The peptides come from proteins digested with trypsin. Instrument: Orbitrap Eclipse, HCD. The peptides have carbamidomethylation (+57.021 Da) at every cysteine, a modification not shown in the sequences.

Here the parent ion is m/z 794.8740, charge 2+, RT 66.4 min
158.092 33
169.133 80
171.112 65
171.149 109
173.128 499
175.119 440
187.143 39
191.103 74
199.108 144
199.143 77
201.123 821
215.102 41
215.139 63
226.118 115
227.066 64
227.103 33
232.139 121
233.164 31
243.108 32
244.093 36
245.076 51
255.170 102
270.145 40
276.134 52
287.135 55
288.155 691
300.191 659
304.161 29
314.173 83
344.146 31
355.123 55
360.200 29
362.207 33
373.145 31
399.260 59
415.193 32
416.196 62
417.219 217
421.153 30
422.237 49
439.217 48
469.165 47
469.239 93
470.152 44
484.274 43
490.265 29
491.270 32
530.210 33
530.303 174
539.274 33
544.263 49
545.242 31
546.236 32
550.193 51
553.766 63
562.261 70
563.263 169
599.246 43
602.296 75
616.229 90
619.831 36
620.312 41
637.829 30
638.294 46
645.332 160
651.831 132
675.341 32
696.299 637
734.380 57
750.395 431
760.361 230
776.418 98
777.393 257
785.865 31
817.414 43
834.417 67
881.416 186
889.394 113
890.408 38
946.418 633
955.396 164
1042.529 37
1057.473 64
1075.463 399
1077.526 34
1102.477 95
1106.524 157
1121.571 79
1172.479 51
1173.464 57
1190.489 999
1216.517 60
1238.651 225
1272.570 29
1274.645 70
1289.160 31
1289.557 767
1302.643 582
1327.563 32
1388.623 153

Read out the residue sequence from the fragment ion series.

The 2+ precursor ion, m/z 794.8740, has neutral mass 1587.733 Da.

From the C-terminus, the y series, with water plus one proton (19.018) as its origin:
y1 175.119: +156.101 = R
y2 232.139: +57.020 = G
y3 360.200: +128.061 = Q
y4 417.219: +57.019 = G
y5 530.303: +113.084 = L/I
y6 645.332: +115.029 = D
y7 760.361: +115.029 = D
y8 889.394: +129.033 = E
y9 946.418: +57.024 = G
y10 1075.463: +129.045 = E
y11 1190.489: +115.026 = D
y12 1289.557: +99.068 = V
y13 1388.623: +99.066 = V
Spacing between the final y ion and MH+: 200.12 = a mass that would fit L/I + S, or T + V

Starting from a proton (1.007), the b series reads from the N-terminus:
b2 201.123: +200.116 = a mass that would fit L/I + S, or T + V
b3 300.191: +99.068 = V
b4 399.260: +99.069 = V

Combined: {200.116}VVDEGEDDLGQGR. These steps give only the mass of each gap. L stands for leucine or isoleucine, which have the same mass.

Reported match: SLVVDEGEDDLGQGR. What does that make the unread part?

The gap of 200.116 is SL, calculated 200.116.
Its calculated mass is 1587.738 Da, and the precursor gives 1587.733.

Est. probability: 0.99
Ions assigned: 158.092 (y1-NH3+), 171.112 (int(LG)), 171.149 (int(VV-CO)), 173.128 (a2+), 175.119 (y1+), 199.143 (int(VV)), 201.123 (b2+), 215.102 (int(VD)), 227.066 (int(DE-H2O)), 232.139 (y2+), 243.108 (int(GQG)), 245.076 (int(DE)), 300.191 (b3+), 314.173 (int(VVD)), 344.146 (int(VDE)), 360.200 (y3+), 399.260 (b4+), 417.219 (y4+), 530.303 (y5+), 645.332 (y6+), 760.361 (y7+), 785.865 (precursor-H2O++), 889.394 (y8+), 946.418 (y9+), 1075.463 (y10+), 1172.479 (y11-H2O+), 1173.464 (y11-NH3+), 1190.489 (y11+), 1289.557 (y12+), 1388.623 (y13+)
Probable co-eluting peptide: GGKPEPPAM(+15.99)PQPVPTA/2 at m/z 795.40, with 191.103 (y2+), 288.155 (y3+), 469.239 (b5+), 484.274 (y5+), 734.380 (b8+), 881.416 (b9+), 1106.524 (b11+), 1302.643 (b13+)